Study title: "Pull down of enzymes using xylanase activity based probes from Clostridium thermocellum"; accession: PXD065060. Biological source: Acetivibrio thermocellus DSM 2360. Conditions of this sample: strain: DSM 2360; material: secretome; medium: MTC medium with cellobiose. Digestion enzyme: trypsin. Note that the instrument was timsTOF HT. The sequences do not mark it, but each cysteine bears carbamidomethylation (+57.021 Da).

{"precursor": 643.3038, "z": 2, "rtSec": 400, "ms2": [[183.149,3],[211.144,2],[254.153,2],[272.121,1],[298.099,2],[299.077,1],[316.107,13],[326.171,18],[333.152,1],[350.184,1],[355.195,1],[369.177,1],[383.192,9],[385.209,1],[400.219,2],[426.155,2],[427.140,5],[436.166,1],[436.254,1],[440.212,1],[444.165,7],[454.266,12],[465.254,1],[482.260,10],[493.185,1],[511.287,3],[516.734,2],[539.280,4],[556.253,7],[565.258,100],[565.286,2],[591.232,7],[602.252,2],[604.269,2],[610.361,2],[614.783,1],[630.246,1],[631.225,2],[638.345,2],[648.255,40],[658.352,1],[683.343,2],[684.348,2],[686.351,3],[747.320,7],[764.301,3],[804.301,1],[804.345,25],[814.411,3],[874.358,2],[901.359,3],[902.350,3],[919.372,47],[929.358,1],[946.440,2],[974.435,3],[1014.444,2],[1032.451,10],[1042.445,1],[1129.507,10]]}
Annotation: 565.26 -> y10^2, 919.37 -> y8, 648.26 -> y5, 804.35 -> y7, 326.17 -> internal PID, 316.11 -> y2, 454.27 -> a5, 1129.51 -> y10, 1032.45 -> y9, 482.26 -> b5, 383.19 -> internal PIDG, 591.23 -> y4, 444.17 -> y3, 747.32 -> y6, 556.25 -> y10-H2O^2, 427.14 -> y3-NH3, 539.28 -> b6, 901.36 -> y8-H2O, 902.35 -> y8-NH3, 183.15 -> internal PI-CO, 511.29 -> a6, 426.16 -> y3-H2O, 516.73 -> y9^2, 211.14 -> internal PI, 638.35 -> b7, 298.10 -> y2-H2O, 254.15 -> b3, 631.23 -> y5-NH3, 1014.44 -> y9-H2O, 436.17 -> internal FQC, 493.19 -> internal GFQC, 272.12 -> internal DGV, 385.21 -> internal IDGV, 333.15 -> internal GFQ
Candidate: GVPIDGVGFQCH
Estimated confidence: almost certain
Modifications: only the fixed ones; Precursor mass error: +0.7 ppm; Explained intensity: 90%; Bond coverage: 9 of 11; Source protein: Endo-1,4-beta-xylanase Z (xynZ, P10478); Location: 712-723; Protein's organism: Acetivibrio thermocellus; Neutral mass: 1284.593 Da; Peptide ends: one end was not made by the enzyme